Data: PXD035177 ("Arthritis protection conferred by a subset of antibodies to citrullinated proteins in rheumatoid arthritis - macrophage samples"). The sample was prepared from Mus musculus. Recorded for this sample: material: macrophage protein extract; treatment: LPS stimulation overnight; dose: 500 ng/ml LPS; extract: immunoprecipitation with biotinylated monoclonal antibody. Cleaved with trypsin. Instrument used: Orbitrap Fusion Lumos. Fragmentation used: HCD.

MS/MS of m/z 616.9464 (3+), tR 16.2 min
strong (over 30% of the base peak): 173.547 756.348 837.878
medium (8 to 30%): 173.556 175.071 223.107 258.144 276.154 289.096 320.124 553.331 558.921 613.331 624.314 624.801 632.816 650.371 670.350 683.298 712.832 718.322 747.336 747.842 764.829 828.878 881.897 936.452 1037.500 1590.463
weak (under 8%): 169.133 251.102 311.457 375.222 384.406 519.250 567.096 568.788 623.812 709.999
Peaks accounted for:
276.154 → y2
375.222 → y3
613.331 → y5
670.350 → y6
936.452 → y8
1037.500 → y9
519.250 → y9++
568.788 → y10++
632.816 → y11++
712.832 → y12++
756.348 → y13++
837.878 → y14++
558.921 → y14+++
175.071 → b2
258.144 → y2-H2O
623.812 → y11-H2O++
747.336 → y13-H2O++
828.878 → y14-H2O++
320.124 → b3-H2O
223.107 → internal-SY-CO
251.102 → internal-SY
289.096 → internal-C(+57.02)Q
624.314 → y11-H2O++ isotope
Putative peptide: SSYSC(+57.02)QVTHEGHTVEK
Match probability: 0.99
Other candidates: nothing close
PTMs: carbamidomethylation on C5 | Precursor mass error: +3.5 ppm | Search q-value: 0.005 | Neutral mass: 1847.817 Da | Peptide ends: one end was not made by the enzyme